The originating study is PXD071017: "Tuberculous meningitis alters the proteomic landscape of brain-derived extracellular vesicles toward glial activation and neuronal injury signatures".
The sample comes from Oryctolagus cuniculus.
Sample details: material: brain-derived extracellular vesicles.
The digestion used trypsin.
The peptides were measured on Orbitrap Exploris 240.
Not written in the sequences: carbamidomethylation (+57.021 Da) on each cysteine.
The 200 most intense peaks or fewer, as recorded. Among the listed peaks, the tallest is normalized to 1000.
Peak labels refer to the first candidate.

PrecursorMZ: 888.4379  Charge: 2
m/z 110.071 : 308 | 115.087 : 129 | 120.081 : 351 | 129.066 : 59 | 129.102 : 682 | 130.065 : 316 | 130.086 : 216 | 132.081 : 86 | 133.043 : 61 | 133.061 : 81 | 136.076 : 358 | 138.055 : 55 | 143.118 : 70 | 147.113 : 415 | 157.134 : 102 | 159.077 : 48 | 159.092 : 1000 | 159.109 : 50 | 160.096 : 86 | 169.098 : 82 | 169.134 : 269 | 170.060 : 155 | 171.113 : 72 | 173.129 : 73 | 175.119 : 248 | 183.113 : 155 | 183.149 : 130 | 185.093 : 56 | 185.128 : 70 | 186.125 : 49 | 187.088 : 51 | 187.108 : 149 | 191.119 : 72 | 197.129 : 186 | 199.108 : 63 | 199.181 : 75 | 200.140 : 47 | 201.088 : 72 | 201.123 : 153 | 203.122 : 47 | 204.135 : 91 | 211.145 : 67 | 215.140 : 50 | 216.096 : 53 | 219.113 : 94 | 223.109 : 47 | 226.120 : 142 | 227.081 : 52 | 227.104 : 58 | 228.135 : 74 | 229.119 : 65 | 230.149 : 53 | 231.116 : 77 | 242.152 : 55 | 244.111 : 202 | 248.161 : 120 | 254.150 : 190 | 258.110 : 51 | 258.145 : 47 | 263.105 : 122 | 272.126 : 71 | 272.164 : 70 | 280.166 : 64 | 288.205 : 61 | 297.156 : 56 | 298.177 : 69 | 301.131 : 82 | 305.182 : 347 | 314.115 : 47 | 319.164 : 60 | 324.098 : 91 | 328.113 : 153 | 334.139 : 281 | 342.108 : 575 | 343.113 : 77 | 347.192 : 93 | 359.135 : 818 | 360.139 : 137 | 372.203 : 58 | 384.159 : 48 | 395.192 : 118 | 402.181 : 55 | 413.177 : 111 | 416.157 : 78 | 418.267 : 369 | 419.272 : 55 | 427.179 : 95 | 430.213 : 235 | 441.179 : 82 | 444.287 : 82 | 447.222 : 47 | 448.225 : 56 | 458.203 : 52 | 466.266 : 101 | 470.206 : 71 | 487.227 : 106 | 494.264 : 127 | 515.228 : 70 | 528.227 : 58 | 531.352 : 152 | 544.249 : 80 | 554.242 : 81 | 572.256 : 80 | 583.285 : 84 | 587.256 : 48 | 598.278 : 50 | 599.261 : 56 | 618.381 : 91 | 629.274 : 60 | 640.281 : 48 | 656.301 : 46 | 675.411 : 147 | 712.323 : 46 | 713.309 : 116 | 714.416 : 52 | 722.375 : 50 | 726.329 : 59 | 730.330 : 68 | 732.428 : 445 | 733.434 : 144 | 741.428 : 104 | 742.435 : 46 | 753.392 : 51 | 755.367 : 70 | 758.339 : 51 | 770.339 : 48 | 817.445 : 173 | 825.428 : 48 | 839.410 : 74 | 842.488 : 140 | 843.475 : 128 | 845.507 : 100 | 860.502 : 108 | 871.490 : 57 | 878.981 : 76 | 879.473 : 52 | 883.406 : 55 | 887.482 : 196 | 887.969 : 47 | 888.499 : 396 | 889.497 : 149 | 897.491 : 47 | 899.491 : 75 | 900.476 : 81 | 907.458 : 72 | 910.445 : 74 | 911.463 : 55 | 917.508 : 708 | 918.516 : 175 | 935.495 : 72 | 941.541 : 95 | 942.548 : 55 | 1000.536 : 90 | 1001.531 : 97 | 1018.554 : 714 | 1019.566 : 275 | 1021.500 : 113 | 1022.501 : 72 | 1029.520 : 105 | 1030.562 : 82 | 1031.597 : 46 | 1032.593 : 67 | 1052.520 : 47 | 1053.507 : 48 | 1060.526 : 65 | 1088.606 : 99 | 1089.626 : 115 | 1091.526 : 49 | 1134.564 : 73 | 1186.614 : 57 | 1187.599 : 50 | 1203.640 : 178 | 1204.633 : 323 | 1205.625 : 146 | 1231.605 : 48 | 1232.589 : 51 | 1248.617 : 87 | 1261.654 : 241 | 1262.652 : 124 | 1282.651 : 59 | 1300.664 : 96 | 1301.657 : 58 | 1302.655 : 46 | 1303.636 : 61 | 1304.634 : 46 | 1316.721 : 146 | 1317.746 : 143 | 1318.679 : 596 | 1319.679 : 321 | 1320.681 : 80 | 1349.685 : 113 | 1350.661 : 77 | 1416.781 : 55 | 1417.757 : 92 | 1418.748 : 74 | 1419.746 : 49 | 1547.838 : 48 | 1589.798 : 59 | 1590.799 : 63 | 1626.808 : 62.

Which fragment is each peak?
147.113 -> y1+ | 248.161 -> y2+ | 305.182 -> y3+ | 418.267 -> y4+ | 531.352 -> y5+ | 618.381 -> y6+ | 675.411 -> y7+ | 732.428 -> y8+ | 917.508 -> y10+ | 1018.554 -> y11+ | 1204.633 -> y12+ | 1261.654 -> y13+ | 1318.679 -> y14+ | 1417.757 -> y15+ | 1589.798 -> y17+ | 244.111 -> b2+ | 359.135 -> b3+ | 458.203 -> b4+ | 515.228 -> b5+ | 572.256 -> b6+ | 129.102 -> y1-H2O+ | 130.086 -> y1-NH3+ | 230.149 -> y2-H2O+ | 714.416 -> y8-H2O+ | 899.491 -> y10-H2O+ | 900.476 -> y10-NH3+ | 1000.536 -> y11-H2O+ | 1001.531 -> y11-NH3+ | 1186.614 -> y12-H2O+ | 1187.599 -> y12-NH3+ | 1300.664 -> y14-H2O+ | 554.242 -> b6-H2O+ | 430.213 -> a4+ | 544.249 -> a6+ | 143.118 -> int LG-CO | 159.077 -> int TG | 171.113 -> int LG | 173.129 -> int SI-CO | 183.113 -> int SI-H2O | 201.123 -> int SI | 258.145 -> int GSI | 272.126 -> int GDV | 301.131 -> int GGW | 402.181 -> int GGWT | 159.092 -> imm(W) | 160.096 -> imm(W) 13C | 360.139 -> b3+ 13C | 419.272 -> y4+ 13C | 733.434 -> y8+ 13C | 918.516 -> y10+ 13C | 1262.652 -> y13+ 13C | 1301.657 -> y14-H2O+ 13C | 1302.655 -> y14-H2O+ 13C2 | 1319.679 -> y14+ 13C | 1320.681 -> y14+ 13C2 | 1590.799 -> y17+ 13C

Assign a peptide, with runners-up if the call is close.
WGDVGGWTGQGGSILGTK, 0.99
Likely interfering peptide: AFDLVPPEAVPEQKDPDPEFPTVK (3+), giving 219.113 -> b2+ | 334.139 -> b3+ | 444.287 -> y4+ | 447.222 -> b4+ | 817.445 -> y7+ | 1626.808 -> y14+